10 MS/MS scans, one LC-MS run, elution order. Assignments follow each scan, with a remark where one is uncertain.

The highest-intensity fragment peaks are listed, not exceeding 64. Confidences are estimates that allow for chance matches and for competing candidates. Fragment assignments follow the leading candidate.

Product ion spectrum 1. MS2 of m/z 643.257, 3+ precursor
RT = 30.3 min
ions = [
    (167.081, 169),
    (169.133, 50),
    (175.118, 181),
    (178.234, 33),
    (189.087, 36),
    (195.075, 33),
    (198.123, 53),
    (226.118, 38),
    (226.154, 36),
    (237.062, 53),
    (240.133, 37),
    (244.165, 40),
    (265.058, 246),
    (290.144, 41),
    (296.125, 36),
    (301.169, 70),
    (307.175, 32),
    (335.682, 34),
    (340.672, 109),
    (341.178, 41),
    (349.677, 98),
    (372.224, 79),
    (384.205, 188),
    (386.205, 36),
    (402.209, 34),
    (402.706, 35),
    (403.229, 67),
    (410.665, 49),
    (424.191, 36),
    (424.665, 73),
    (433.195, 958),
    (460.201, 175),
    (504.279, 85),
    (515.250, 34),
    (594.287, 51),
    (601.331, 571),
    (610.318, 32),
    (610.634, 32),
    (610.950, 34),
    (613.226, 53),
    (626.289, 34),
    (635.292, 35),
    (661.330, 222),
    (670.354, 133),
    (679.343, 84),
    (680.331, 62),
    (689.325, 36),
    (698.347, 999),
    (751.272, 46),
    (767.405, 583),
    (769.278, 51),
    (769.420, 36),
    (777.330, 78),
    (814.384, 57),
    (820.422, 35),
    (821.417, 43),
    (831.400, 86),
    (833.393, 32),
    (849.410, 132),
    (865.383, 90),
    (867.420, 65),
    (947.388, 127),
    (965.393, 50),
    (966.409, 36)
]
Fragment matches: y7++ 433.195 | y7-H3PO4 767.405 | y5 601.331 | int. S[Phospho]P 265.058 | y7-H3PO4++ 384.205 | y1 175.118 | y6-H3PO4 670.354 | y7 865.383 | y4 504.279 | y5++ 301.169 | y3 403.229 | b5 613.226 | int. S[Phospho]P-CO 237.062 | b7-H3PO4 769.278 | b9-H3PO4 965.393 | y2 290.144 | b2 189.087 | y7-H2O++ 424.191 | b4-H3PO4 386.205 | b5-H3PO4 515.250 | y6-H3PO4++ 335.682
ID: TSS[Phospho]KESS[Phospho]PVPS[Phospho]PTLDR
Match probability: 0.55
Close rivals: TSS[Phospho]KES[Phospho]SPVPS[Phospho]PTLDR, probability 0.10; TSSKES[Phospho]S[Phospho]PVPS[Phospho]PTLDR, probability 0.10; TS[Phospho]SKESS[Phospho]PVPS[Phospho]PTLDR, probability 0.10
Source protein: Spectrin beta chain, non-erythrocytic 1 (Sptbn1, Q62261)
Protein's organism: Mus musculus
Observed mass: 1926.749 Da

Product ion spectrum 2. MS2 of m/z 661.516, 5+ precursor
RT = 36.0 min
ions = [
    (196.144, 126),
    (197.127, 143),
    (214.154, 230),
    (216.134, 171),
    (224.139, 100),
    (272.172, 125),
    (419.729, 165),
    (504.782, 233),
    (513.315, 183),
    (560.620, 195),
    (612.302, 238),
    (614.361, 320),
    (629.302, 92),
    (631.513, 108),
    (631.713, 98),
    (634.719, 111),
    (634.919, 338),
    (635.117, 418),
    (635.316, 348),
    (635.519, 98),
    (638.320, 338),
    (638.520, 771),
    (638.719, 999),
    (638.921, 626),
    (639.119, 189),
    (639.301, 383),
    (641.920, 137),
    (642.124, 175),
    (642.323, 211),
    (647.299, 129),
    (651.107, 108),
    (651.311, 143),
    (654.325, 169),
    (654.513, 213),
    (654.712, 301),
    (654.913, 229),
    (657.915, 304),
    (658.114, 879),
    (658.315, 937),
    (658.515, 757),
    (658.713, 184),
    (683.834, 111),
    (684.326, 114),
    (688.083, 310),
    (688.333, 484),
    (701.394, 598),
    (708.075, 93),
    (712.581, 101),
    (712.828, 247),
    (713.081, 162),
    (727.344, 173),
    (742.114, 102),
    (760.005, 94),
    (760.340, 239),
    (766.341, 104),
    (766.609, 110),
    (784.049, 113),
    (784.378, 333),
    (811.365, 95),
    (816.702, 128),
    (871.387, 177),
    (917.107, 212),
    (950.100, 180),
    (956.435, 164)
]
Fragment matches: precursor-NH3^5 isotope 658.315 | precursor-NH3^5 658.114 | precursor-NH3^5 2nd isotope 658.515 | y6 701.394 | y5 614.361 | precursor-H2O^5 657.915 | y9++ 504.782 | a2 214.154 | precursor-H3PO4^5 2nd isotope 642.323 | y15+++ 560.620 | precursor-NH3^5 3rd isotope 658.713 | y4 513.315 | precursor-H3PO4^5 isotope 642.124 | y7++ 419.729 | precursor-H3PO4^5 641.920 | y2 272.172 | b2-H2O 224.139
ID: QLS[Phospho]KPLSERTN[Deamidated]SSDSERSPDLGHSTQIPR
Match probability: 0.45
Close rivals: QLS[Phospho]KPLSERTNSSDSERSPDLGHSTQIPR selected as M+1, probability 0.15; QLSKPLS[Phospho]ERTNSSDSERSPDLGHSTQIPR selected as M+1, probability 0.05; QLSKPLSERTNSSDSERS[Phospho]PDLGHSTQIPR selected as M+1, probability 0.05
Observed mass: 3302.544 Da

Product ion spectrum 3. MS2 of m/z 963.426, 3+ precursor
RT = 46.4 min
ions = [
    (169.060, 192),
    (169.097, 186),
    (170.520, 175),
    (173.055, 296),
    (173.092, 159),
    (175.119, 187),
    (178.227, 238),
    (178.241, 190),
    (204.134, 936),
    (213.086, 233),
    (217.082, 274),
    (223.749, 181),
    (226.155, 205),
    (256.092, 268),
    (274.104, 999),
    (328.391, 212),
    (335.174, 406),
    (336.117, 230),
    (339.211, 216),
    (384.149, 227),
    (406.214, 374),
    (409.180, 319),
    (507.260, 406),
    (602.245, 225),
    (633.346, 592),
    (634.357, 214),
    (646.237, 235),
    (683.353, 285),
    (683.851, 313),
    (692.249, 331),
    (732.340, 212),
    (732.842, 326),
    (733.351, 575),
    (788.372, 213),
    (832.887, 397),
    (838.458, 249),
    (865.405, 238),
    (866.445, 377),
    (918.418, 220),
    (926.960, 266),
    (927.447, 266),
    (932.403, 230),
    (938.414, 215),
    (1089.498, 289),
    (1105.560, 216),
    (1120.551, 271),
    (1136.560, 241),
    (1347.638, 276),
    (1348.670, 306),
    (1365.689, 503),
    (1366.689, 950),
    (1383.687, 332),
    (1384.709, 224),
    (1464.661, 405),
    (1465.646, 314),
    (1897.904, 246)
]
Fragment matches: b3 274.104 | y14-H3PO4 isotope 1366.689 | y2 204.134 | y7 733.351 | y14-H3PO4 1365.689 | y5 507.260 | y3 335.174 | y4 406.214 | b7-NH3 692.249 | y14++ isotope 732.842 | y14-H3PO4++ isotope 683.851 | y21++ 1089.498 | y14-H3PO4++ 683.353 | b3-H2O 256.092 | y18-NH3++ 938.414 | y14++ 732.340
ID: SGETNGYLDGTQAEPAAGPRT[Phospho]PETAMGK selected as M+2
Match probability: 0.90
Modifications: phosphorylation on T21
Molecular formula: C116H185N34O48PS
Intensity explained: 42%
Bonds covered: 8 of 27
Source protein: Neutral amino acid transporter A (Slc1a4, O35874)
Protein's organism: Mus musculus
Observed mass: 2887.256 Da (M+2 peak)

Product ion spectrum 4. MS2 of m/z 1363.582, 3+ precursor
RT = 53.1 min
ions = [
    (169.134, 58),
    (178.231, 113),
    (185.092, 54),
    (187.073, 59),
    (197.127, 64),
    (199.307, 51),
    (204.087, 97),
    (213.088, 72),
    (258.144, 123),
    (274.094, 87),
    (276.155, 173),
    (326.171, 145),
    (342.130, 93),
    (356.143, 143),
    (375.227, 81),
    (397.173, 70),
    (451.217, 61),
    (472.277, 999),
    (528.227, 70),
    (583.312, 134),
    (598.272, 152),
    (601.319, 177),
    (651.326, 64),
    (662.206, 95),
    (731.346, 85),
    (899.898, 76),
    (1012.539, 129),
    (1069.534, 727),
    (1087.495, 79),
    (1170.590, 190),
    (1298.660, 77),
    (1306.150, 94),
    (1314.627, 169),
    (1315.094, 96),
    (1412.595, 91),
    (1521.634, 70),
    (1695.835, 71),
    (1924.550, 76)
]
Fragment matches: y4 472.277 | y9 1069.534 | y10 1170.590 | y5 601.319 | y2 276.155 | int. PEELE 598.272 | int. EPV 326.171 | int. PEE 356.143 | y5-H2O 583.312 | y2-H2O 258.144 | b3-H2O 342.130 | b7 731.346 | y3 375.227 | b11-H3PO4 1087.495 | y11 1298.660 | b2-H2O 213.088 | b5-H2O 528.227 | int. PV 197.127 | int. EG 187.073 | int. PV-CO 169.134
ID: ETEVSKGSAES[Phospho]PDEGITTTEGEGEC[Carbamidomethyl]EQTPEELEPVEK selected as M+1
Match probability: 0.45
Close rivals: ETEVS[Phospho]KGSAESPDEGITTTEGEGEC[Carbamidomethyl]EQTPEELEPVEK selected as M+1, probability 0.15; ETEVSKGS[Phospho]AESPDEGITTTEGEGEC[Carbamidomethyl]EQTPEELEPVEK selected as M+1, probability 0.10; ET[Phospho]EVSKGSAESPDEGITTTEGEGEC[Carbamidomethyl]EQTPEELEPVEK selected as M+1, probability 0.10
Observed mass: 4087.724 Da (M+1 peak)

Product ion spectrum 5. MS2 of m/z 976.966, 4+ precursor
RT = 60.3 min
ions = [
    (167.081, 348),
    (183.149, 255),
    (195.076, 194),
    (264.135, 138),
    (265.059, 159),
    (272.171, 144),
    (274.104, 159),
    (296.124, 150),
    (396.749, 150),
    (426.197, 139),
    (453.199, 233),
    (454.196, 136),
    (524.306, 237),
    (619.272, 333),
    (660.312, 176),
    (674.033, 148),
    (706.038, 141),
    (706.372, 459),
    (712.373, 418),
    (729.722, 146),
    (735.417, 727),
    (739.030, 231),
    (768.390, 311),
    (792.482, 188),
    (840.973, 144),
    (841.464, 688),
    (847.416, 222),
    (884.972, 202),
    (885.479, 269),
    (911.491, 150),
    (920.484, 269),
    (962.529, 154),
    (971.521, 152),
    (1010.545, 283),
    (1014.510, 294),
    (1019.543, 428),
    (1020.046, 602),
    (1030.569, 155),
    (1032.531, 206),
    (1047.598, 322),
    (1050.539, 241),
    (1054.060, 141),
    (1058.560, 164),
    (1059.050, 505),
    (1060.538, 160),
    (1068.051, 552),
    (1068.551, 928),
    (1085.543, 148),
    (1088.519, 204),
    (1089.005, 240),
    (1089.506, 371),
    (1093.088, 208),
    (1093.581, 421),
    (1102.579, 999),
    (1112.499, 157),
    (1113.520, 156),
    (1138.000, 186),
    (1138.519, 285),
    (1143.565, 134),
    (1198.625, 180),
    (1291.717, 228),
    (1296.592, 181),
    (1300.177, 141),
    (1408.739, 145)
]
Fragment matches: y14++ 735.417 | y20++ 1059.050 | y20+++ 706.372 | y10 1047.598 | y20-NH3++ 1050.539 | y10++ 524.306 | int. PPEE 453.199 | y7 792.482 | b12-H3PO4 1296.592 | y23-H2O++ 1198.625 | b6-H3PO4 660.312 | b10-H3PO4 1112.499 | y10-NH3 1030.569 | y7++ 396.749 | y2 272.171 | y16++ 840.973
ID: IAKT[Phospho]PS[Phospho]PPEEPSPLPSPTAS[Phospho]PNHTLAPASPAPVRPR
Match probability: 0.30
Close rivals: IAKT[Phospho]PS[Phospho]PPEEPSPLPS[Phospho]PTASPNHTLAPASPAPVRPR, probability 0.15; IAKTPS[Phospho]PPEEPSPLPS[Phospho]PTAS[Phospho]PNHTLAPASPAPVRPR, probability 0.10; IAKT[Phospho]PSPPEEPSPLPS[Phospho]PTAS[Phospho]PNHTLAPASPAPVRPR, probability 0.10
Observed mass: 3903.835 Da

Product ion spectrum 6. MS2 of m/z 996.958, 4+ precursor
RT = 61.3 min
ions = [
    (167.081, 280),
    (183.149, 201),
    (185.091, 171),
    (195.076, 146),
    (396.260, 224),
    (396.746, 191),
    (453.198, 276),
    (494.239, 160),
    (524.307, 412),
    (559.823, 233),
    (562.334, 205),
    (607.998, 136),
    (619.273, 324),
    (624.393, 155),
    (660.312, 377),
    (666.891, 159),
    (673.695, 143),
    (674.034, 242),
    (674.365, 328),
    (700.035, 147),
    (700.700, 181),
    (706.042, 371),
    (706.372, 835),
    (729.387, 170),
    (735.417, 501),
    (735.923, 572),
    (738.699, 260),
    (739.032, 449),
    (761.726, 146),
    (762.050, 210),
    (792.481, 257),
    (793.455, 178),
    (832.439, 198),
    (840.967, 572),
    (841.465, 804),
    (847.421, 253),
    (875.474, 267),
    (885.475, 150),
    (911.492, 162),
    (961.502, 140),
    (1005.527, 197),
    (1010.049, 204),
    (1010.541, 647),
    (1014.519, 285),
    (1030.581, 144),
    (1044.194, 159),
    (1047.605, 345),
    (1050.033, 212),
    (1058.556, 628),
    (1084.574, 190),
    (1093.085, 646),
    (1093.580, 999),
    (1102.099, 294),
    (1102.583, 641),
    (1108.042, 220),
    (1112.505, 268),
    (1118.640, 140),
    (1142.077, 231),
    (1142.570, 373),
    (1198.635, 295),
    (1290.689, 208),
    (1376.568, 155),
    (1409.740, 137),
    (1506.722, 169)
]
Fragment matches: y16++ isotope 841.465 | y14++ isotope 735.923 | y16++ 840.967 | y14++ 735.417 | y10++ 524.307 | b6-H3PO4 660.312 | y22-H3PO4++ isotope 1142.570 | y10 1047.605 | int. PPEE 453.198 | b10-H3PO4 1112.505 | y17-H3PO4++ 875.474 | y7 792.481 | y11++ 559.823 | y22-H3PO4++ 1142.077 | b4-H3PO4 396.260 | y20-H2O++ 1050.033 | y20-H3PO4++ 1010.049 | y7++ 396.746 | b14-H3PO4 1506.722 | b4 494.239 | y13++ 666.891 | y5 624.393 | y10-NH3 1030.581 | y11 1118.640
ID: IAKT[Phospho]PS[Phospho]PPEEPSPLPS[Phospho]PTAS[Phospho]PNHTLAPASPAPVRPR
Match probability: 0.65
Close rivals: IAKT[Phospho]PS[Phospho]PPEEPS[Phospho]PLPSPTAS[Phospho]PNHTLAPASPAPVRPR, probability 0.15; IAKT[Phospho]PS[Phospho]PPEEPSPLPSPT[Phospho]AS[Phospho]PNHTLAPASPAPVRPR, probability 0.05
Observed mass: 3983.803 Da

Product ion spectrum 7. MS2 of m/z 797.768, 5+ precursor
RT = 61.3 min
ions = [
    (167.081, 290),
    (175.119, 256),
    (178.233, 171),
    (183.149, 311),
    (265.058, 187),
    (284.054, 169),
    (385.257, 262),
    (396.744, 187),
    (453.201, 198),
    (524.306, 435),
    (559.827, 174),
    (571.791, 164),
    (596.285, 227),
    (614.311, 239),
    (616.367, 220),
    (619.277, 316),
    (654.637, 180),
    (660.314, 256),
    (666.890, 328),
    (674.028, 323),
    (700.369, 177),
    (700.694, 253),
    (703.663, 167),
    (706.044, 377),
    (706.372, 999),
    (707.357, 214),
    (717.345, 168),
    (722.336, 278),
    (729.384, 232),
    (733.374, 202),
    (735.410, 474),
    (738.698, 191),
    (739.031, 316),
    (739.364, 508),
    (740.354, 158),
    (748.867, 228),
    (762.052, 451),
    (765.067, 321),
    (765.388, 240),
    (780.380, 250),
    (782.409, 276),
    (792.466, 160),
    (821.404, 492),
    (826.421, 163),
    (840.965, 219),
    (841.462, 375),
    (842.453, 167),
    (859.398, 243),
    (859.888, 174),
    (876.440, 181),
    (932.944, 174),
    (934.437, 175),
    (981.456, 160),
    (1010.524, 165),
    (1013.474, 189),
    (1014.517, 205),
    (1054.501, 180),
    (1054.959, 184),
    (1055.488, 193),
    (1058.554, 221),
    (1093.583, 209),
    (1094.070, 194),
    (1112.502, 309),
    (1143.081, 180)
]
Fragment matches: y14++ 735.410 | y10++ 524.306 | y16++ isotope 841.462 | y13++ 666.890 | b10-H3PO4 1112.502 | b6-H3PO4 660.314 | y1 175.119 | y12++ 616.367 | y16++ 840.965 | int. PPEE 453.201 | y7++ 396.744 | y11++ 559.827 | y19++ 1010.524
ID: IAKT[Phospho]PS[Phospho]PPEEPSPLPS[Phospho]PTAS[Phospho]PNHTLAPASPAPVRPR
Match probability: 0.25
Close rivals: IAKT[Phospho]PS[Phospho]PPEEPS[Phospho]PLPSPTAS[Phospho]PNHTLAPASPAPVRPR, probability 0.25; IAKT[Phospho]PS[Phospho]PPEEPS[Phospho]PLPS[Phospho]PTASPNHTLAPASPAPVRPR, probability 0.20
Observed mass: 3983.804 Da

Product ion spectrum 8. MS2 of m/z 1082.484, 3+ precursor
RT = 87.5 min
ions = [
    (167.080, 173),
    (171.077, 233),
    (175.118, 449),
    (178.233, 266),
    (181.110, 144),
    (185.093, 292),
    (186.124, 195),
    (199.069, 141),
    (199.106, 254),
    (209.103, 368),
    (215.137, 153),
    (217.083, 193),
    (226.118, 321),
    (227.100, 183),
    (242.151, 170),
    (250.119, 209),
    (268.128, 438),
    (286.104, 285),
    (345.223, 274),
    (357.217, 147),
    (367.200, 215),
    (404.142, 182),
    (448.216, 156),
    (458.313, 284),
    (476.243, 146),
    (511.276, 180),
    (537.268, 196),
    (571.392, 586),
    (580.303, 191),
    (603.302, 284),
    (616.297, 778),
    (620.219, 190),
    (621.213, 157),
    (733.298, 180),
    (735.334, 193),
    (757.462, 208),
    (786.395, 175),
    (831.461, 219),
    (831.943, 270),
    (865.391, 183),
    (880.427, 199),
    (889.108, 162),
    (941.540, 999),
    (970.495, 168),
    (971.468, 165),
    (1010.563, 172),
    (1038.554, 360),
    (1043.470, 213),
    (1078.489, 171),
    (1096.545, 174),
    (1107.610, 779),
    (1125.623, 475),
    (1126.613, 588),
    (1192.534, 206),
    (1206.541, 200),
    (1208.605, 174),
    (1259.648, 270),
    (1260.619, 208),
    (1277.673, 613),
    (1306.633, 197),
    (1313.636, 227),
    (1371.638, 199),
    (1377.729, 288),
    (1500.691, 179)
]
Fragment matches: y9 941.540 | y11-H3PO4 1107.610 | y5 571.392 | y1 175.118 | b3-H2O 286.104 | y4 458.313 | y11++ 603.302 | y3 345.223 | y7 757.462 | y17-H3PO4++ 880.427 | y12 1306.633 | b2 217.083 | b6 620.219 | int. SSND 404.142 | b7 733.298 | y10-H3PO4 1010.563 | b2-H2O 199.069
ID: DTSSNDINGGVEPTPSTVS[Phospho]TPS[Phospho]PSADLLGLR selected as M+1
Match probability: 0.35
Close rivals: DTSSNDINGGVEPTPST[Phospho]VSTPS[Phospho]PSADLLGLR selected as M+1, probability 0.25; DTSSNDINGGVEPTPS[Phospho]TVSTPS[Phospho]PSADLLGLR selected as M+1, probability 0.10; DTSSNDINGGVEPT[Phospho]PSTVSTPS[Phospho]PSADLLGLR selected as M+1, probability 0.05
Observed mass: 3244.430 Da (M+1 peak)

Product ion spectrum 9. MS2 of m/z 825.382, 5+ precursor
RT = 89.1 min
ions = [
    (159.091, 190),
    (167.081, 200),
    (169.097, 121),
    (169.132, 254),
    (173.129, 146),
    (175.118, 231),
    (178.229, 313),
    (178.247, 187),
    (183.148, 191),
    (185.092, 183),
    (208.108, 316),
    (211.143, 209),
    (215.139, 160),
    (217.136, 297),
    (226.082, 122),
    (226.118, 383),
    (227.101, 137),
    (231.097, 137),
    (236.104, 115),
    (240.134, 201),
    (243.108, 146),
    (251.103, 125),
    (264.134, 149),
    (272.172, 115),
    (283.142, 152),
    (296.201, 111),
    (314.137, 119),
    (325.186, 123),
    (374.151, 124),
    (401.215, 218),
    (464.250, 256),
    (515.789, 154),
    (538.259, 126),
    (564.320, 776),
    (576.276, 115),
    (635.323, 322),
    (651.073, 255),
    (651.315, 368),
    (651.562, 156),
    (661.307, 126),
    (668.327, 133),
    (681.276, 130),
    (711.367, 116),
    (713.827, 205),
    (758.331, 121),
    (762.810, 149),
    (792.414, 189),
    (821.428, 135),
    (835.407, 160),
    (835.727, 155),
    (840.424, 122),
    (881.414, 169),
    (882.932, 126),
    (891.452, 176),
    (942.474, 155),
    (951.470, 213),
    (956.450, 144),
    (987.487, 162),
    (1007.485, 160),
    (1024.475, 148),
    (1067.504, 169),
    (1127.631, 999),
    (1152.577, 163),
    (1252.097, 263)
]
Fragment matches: y10 1127.631 | y10++ 564.320 | y5 635.323 | a2 217.136 | y23++ 1252.097 | y1 175.118 | y3 401.215 | y16++ 891.452 | y9++ 515.789 | y16-NH3++ 882.932 | int. MNQ 374.151
ID: IMNQASEFYLASS[Phospho]PPSGSFMDDSAMHIPPGLKPHPER selected as M+1
Match probability: 0.25
Close rivals: IMNQAS[Phospho]EFYLASSPPSGSFMDDSAMHIPPGLKPHPER selected as M+1, probability 0.10; IMNQASEFY[Phospho]LASSPPSGSFMDDSAMHIPPGLKPHPER selected as M+1, probability 0.10; IMNQASEFYLAS[Phospho]SPPSGSFMDDSAMHIPPGLKPHPER selected as M+1, probability 0.10
Observed mass: 4121.874 Da (M+1 peak)

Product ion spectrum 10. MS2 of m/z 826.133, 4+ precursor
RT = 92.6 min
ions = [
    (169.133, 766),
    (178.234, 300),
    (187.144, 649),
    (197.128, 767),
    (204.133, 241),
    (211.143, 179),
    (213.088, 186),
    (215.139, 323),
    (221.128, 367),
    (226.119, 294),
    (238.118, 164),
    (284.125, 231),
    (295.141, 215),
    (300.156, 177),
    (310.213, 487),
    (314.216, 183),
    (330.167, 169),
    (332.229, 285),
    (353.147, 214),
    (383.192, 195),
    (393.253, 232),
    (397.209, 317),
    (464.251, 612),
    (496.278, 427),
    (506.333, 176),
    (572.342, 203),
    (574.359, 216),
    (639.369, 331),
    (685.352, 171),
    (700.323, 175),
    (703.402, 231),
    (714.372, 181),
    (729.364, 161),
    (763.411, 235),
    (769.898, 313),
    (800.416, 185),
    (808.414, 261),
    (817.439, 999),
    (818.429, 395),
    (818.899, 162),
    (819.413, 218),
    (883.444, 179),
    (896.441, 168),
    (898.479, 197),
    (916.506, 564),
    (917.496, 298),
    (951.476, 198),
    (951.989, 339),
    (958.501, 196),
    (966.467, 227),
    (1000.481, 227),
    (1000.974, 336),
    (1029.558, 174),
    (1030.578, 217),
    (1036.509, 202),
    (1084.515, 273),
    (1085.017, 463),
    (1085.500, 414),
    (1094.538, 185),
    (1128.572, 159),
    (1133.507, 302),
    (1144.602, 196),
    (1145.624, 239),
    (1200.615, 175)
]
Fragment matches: y7 817.439 | y8 916.506 | int. LPV 310.213 | b5 496.278 | int. PVITID 639.369 | b4 397.209 | y14-H3PO4++ 769.898 | y20-H3PO4++ 1133.507 | y3 332.229 | y2 204.133 | y6 703.402 | int. DPA 284.125 | y5 574.359 | y10 1144.602 | y7-NH3 800.416 | y3-H2O 314.216 | b3 300.156 | int. TID 330.167 | y14++ 818.899
ID: ADLPVITIDPAS[Phospho]PQS[Phospho]PES[Phospho]VDLVNEELKGK
Match probability: 0.75
Close rivals: ADLPVIT[Phospho]IDPASPQS[Phospho]PES[Phospho]VDLVNEELKGK, probability 0.05; ADLPVIT[Phospho]IDPAS[Phospho]PQSPES[Phospho]VDLVNEELKGK, probability 0.05
Source protein: Sodium/hydrogen exchanger 1 (Slc9a1, Q61165)
Protein's organism: Mus musculus
Observed mass: 3300.503 Da

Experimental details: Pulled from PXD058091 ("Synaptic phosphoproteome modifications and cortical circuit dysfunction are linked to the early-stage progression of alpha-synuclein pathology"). The sample was sourced from Mus musculus. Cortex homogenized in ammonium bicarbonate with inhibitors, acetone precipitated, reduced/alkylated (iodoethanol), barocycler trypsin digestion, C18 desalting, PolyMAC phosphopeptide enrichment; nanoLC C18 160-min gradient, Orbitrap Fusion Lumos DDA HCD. Sample conditions: strain: C57; material: sensorimotor cortex homogenate; treatment: alpha-synuclein preformed fibrils; time: 3 months post-injection; extract: phosphopeptide enrichment (PolyMAC). Digestion protease: trypsin. Setup: Orbitrap Fusion Lumos, HCD.